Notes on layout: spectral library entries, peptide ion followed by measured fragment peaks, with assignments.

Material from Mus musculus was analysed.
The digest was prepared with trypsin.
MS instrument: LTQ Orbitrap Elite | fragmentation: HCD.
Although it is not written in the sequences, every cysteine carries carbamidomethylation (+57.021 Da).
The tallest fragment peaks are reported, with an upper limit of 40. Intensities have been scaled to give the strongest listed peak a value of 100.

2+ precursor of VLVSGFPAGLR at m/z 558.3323
(110.071 8),
(120.081 14) F immonium,
(129.102 6),
(136.076 13),
(159.091 4),
(159.113 5) internal VS-CO,
(169.097 4) internal PA,
(173.128 7),
(175.119 16) y1,
(181.523 10),
(181.544 7),
(183.150 7),
(185.165 84) a2,
(187.108 9) internal VS,
(199.181 4),
(201.123 5),
(213.160 71) b2,
(215.139 4),
(226.118 6) internal PAG,
(227.175 4),
(235.145 7),
(312.229 5) b3,
(339.202 6) internal PAGL,
(363.203 7),
(391.198 4) internal VSGF,
(496.290 10) y5-NH3,
(513.315 44) y5,
(553.372 11),
(660.383 10) y6,
(661.378 4),
(671.422 6),
(672.422 8),
(717.406 37) y7,
(801.458 5),
(804.437 100) y8,
(885.496 4) y9-H2O,
(888.498 6),
(903.505 92) y9,
(905.451 6),
(1016.592 7) y10
Chance of being right: 99%

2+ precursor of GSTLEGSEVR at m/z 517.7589
(110.071 20),
(129.102 12),
(136.075 14),
(145.060 6) b2,
(147.112 10),
(169.132 12),
(171.075 12),
(173.128 11),
(175.118 29) y1,
(181.532 6),
(185.091 6),
(187.143 29) internal TL-CO,
(197.128 9) internal TL-H2O,
(201.122 13),
(210.087 17),
(215.138 18) internal TL,
(228.097 46) b3-H2O,
(246.107 8) b3,
(256.092 6) internal EGS-H2O,
(274.102 6) internal EGS,
(274.187 30) y2,
(295.174 7),
(304.161 6),
(442.238 8),
(490.262 7) y4,
(501.228 7),
(530.257 12) y5-NH3,
(539.293 8),
(547.283 87) y5,
(577.196 9),
(596.314 15),
(640.308 11),
(658.314 20) y6-H2O,
(676.325 100) y6,
(747.262 8),
(775.393 10),
(789.409 26) y7,
(834.429 13),
(890.449 6) y8,
(976.520 7)
Chance of being right: 99%

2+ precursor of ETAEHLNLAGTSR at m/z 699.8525
(110.071 43) H immonium,
(127.086 42),
(143.081 100),
(155.081 19),
(171.076 94),
(175.119 25) y1,
(213.087 14) b2-H2O,
(240.098 13),
(258.108 25),
(284.125 21) b3-H2O,
(341.146 14),
(429.210 15),
(446.237 31),
(457.204 13),
(474.230 17) y5-NH3,
(491.256 13) y5,
(550.227 12) b5-H2O,
(604.342 15) y6,
(614.315 12),
(616.342 52),
(670.827 17),
(671.324 18),
(718.384 52) y7,
(731.373 18),
(798.405 12),
(811.407 15),
(831.468 49) y8,
(832.456 13),
(855.430 23),
(889.433 19),
(890.444 20) b8-H2O,
(942.464 29),
(968.524 24) y9,
(1052.549 20),
(1057.530 18),
(1070.525 15),
(1114.559 14),
(1115.544 15),
(1227.595 35),
(1228.599 49)
Chance of being right: 99%